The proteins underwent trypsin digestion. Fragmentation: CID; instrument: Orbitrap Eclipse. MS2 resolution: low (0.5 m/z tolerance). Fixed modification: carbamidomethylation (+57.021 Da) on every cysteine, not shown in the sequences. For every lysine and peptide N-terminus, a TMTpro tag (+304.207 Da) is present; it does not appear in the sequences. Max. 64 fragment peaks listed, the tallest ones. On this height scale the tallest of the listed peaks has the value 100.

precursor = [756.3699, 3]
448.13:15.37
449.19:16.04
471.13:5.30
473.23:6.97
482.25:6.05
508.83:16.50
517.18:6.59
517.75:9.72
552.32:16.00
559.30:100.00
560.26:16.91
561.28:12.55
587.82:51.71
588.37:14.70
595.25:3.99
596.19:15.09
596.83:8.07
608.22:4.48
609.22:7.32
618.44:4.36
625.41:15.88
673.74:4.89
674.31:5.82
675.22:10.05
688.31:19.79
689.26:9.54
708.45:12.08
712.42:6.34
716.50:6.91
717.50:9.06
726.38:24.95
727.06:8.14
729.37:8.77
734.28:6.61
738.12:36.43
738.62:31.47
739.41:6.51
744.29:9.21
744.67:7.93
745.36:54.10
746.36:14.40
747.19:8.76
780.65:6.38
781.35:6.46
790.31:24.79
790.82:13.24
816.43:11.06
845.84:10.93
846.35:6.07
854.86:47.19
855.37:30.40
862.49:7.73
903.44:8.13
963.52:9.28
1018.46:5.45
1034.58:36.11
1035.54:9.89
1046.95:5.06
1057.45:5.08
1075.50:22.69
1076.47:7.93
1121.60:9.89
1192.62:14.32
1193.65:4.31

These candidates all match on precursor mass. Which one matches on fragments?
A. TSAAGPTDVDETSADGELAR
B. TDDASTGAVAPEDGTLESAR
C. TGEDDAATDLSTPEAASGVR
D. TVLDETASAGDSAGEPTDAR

Final answer: D, TVLDETASAGDSAGEPTDAR.

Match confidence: 99%
Peak assignments: {"559.30": "y5", "560.26": "y5 isotope", "618.44": "b3", "625.41": "b10^2", "688.31": "y6", "689.26": "y6 isotope", "717.50": "b12-H2O^2", "726.38": "b12^2", "745.36": "y7", "746.36": "y7 isotope", "781.35": "b14-H2O^2", "790.31": "b14^2", "816.43": "y8", "854.86": "b15^2", "862.49": "b5", "903.44": "y9", "963.52": "b6", "1018.46": "y10", "1034.58": "b7", "1035.54": "b7 isotope", "1046.95": "b19^2", "1057.45": "y11-H2O", "1075.50": "y11", "1076.47": "y11 isotope", "1121.60": "b8", "1192.62": "b9", "1193.65": "b9 isotope"}